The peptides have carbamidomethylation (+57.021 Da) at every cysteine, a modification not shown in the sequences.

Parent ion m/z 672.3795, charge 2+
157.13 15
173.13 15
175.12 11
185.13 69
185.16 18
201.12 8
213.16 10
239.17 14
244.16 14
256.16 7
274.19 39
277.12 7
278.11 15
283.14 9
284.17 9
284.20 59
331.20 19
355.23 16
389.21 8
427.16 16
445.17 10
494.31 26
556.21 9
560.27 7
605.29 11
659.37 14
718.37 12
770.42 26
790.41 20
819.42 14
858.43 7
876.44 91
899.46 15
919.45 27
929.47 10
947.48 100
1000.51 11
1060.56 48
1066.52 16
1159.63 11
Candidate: IAVIVGSVTDDVR (confidence 99%)
Elemental formula: C58H102N16O20
Theoretical neutral mass: 1342.7456 Da
Matched intensity: 50%
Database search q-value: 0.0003
Residues whose order the peaks leave open: I1-A2, V5-V8, T9-D10
Matched peaks: 175.12 (y1), 274.19 (y2), 389.21 (y3), 605.29 (y5), 947.48 (y9), 1060.56 (y10), 1159.63 (y11), 185.13 (b2), 284.20 (b3), 929.47 (y9-H2O), 157.13 (a2), 173.13 (internal-VT-CO), 185.16 (internal-VI-CO), 201.12 (internal-VT), 213.16 (internal-VI)

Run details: Sample species: Nicotiana benthamiana. Sample conditions: material: leaf; treatment: biotin labelling; time: 2 h; extract: streptavidin enrichment of biotinylated proteins. Proteolytic enzyme: trypsin. MS2 spectra: HCD, acquired on Q Exactive.